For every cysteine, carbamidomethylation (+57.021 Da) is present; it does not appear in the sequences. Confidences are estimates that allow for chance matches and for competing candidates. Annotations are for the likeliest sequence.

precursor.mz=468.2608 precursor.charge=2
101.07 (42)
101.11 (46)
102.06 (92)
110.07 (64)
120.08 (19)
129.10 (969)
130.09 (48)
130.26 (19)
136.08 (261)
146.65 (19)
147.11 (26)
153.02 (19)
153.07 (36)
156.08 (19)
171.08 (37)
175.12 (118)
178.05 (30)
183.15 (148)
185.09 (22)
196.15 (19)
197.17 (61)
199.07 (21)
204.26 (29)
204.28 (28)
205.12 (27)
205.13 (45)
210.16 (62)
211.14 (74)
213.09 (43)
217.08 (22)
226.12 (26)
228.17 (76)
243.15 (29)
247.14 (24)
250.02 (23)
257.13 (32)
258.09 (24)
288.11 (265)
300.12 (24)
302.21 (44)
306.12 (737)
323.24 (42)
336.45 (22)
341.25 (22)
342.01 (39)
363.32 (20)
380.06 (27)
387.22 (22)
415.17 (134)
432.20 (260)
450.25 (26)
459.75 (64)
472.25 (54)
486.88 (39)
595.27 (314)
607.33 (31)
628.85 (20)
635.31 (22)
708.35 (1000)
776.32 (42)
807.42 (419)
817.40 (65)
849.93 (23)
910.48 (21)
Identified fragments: 175.12 = y1 +R; 432.20 = y3 +PC; 595.27 = y4 +Y; 708.35 = y5 +L; 807.42 = y6 +V; 228.17 = b2 +KV; 341.25 = b3 +L; 415.17 = y3-NH3; 210.16 = b2-H2O; 211.14 = b2-NH3; 323.24 = b3-H2O; 101.11 = a1; 459.75 = precursor-NH3++; 258.09 = PC internal; 136.08 = Y immonium
Proposed sequence: KVLYPCR
Confidence in the match: confident, 99%
PTMs: only the fixed ones
Molecular formula: C42H70N12O10S
Calculated monoisotopic mass: 934.5059 Da
Precursor error: +1.3 ppm
Intensity explained: 45%
Bond coverage: 5 of 6
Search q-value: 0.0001
Species: Homo sapiens
Measured neutral mass: 934.507 Da
Order taken from the database: P5-C6

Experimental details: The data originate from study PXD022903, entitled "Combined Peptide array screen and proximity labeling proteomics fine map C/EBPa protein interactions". Species: Homo sapiens. Conditions of this sample: strain: NB4; material: cells; extract: neutravidin pulldown of biotinylated proteins; method: BioID, label-free DDA, Q Exactive HF-X. Proteolysis: trypsin. The fragments were produced by HCD.